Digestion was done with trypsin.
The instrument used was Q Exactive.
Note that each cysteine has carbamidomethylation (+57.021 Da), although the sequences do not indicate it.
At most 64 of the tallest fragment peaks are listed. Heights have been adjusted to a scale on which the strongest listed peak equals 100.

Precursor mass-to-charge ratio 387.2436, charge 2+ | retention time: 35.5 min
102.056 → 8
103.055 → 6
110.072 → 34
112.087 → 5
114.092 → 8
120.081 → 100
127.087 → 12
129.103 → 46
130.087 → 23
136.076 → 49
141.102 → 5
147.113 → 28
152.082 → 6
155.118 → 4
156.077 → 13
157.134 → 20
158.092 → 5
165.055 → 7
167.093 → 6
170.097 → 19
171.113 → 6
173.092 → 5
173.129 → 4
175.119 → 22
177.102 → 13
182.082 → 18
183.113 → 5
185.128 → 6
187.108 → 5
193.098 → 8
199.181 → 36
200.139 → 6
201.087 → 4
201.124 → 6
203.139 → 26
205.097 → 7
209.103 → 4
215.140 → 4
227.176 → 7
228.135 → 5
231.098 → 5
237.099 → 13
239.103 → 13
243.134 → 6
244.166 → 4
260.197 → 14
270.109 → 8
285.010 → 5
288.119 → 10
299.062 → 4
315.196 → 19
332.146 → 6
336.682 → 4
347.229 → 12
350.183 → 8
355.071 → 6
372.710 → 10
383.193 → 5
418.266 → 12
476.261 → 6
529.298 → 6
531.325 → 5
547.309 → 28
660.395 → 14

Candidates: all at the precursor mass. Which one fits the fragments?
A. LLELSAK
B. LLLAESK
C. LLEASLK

LLEASLK (C).

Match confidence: 0.99
Annotated peaks: 102.056 immonium E, 129.103 y1-H2O, 130.087 y1-NH3, 147.113 y1, 199.181 a2, 201.124 y4-NH3++, 227.176 b2, 260.197 y2, 270.109 EAS-H2O internal, 288.119 EAS internal, 347.229 y3, 418.266 y4, 529.298 y5-H2O, 547.309 y5, 660.395 y6